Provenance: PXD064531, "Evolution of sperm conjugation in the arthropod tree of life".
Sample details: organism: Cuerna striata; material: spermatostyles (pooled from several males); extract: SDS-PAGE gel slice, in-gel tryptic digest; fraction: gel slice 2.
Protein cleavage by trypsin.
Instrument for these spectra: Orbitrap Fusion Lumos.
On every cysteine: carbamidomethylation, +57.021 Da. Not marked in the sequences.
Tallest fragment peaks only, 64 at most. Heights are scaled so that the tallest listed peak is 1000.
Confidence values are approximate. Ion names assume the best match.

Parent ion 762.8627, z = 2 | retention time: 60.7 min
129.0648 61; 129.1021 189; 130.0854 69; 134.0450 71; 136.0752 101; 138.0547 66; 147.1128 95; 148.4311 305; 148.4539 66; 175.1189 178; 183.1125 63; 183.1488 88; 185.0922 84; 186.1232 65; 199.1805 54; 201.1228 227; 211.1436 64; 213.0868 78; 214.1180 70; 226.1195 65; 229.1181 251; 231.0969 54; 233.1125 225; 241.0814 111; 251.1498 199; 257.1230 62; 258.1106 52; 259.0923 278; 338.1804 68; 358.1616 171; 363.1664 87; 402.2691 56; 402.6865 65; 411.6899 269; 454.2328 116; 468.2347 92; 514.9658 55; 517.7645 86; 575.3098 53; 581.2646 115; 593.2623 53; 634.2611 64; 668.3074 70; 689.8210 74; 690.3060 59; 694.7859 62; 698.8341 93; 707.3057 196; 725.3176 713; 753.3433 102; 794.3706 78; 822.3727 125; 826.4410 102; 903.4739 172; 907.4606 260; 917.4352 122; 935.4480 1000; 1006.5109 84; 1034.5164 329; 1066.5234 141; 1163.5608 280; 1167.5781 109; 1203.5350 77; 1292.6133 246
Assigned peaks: 134.0450 (y1 +D); 233.1125 (y2 +V); 251.1498 (b2 +LH); 338.1804 (b3 +S); 581.2646 (b6 +AGD); 668.3074 (b7 +S); 725.3176 (b8 +G); 363.1664 (b8++); 822.3727 (b9 +P); 411.6899 (b9++); 935.4480 (b10 +I); 468.2347 (b10++); 1034.5164 (b11 +V); 517.7645 (b11++); 1163.5608 (b12 +E); 1292.6133 (b13 +E); 707.3057 (b8-H2O); 402.6865 (b9-H2O++); 917.4352 (b10-H2O); 907.4606 (a10); 129.0648 (int AG); 183.1488 (int PI-CO); 201.1228 (int VE-CO); 211.1436 (int PI); 229.1181 (int VE); 231.0969 (int EE-CO); 241.0814 (int EE-H2O); 259.0923 (int EE); 358.1616 (int VEE)
Interpretation: LHSAGDSGPIVEEVD (confident)
Modified residues: none
Chemical formula: C64H101N17O26
Calculated monoisotopic mass: 1523.7104 Da
Backbone bonds with an ion: 11 of 14